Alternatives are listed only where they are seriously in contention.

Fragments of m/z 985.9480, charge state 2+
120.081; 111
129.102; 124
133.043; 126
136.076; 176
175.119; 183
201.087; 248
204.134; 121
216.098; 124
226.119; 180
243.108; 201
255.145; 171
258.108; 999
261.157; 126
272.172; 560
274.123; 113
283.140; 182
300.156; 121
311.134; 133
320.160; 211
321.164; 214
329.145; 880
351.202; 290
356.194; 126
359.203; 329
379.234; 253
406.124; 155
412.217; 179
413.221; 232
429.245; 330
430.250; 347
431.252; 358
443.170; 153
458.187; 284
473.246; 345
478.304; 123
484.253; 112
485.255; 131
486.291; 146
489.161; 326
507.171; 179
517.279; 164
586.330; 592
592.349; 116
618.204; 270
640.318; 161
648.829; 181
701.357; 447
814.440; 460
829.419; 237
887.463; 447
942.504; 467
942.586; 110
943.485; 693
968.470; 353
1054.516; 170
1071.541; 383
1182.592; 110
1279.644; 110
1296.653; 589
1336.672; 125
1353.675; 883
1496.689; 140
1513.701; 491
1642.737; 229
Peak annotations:
| m/z | ion |
|---|---|
| 175.119 | y1 |
| 272.172 | y2 |
| 359.203 | y3 |
| 473.246 | y4 |
| 586.330 | y5 |
| 701.357 | y6 |
| 814.440 | y7 |
| 943.485 | y8 |
| 1071.541 | y9 |
| 1296.653 | y11 |
| 648.829 | y11(2+) |
| 1353.675 | y12 |
| 1513.701 | y13 |
| 1642.737 | y14 |
| 258.108 | b2 |
| 329.145 | b3 |
| 458.187 | b4 |
| 255.145 | y2-NH3 |
| 1054.516 | y9-NH3 |
| 640.318 | y11-NH3(2+) |
| 1496.689 | y13-NH3 |
| 311.134 | b3-H2O |
| 201.087 | internal AE |
| 226.119 | internal PQ |
| 283.140 | internal GPQ |
| 300.156 | internal VAE |
| 412.217 | internal LNSP |
| 443.170 | internal C[Carbamidomethyl]GPQ |
| 133.043 | immonium C(cam) |
Peptide call: [Carbamyl]-DVAEC[Carbamidomethyl]GPQQELDLNSPR (0.99)
Calculated mass: 1969.8800 Da; Mass error: +0.7 ppm; Bonds covered: 14 of 16; Taxon: Homo sapiens; Measured neutral mass: 1969.881 Da

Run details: The sample was prepared from Homo sapiens. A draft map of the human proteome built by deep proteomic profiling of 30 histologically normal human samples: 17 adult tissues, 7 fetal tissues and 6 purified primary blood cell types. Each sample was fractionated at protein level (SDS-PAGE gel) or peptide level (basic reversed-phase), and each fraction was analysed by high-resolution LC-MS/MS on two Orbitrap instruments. Sample conditions: clinical group: histologically normal; time: adult; material: monocytes; extract: basic reversed-phase peptide fractionation; method: basic reversed-phase fractionation, LTQ Orbitrap Elite; fraction: 14. Cleaved with trypsin. Precursors were fragmented using HCD.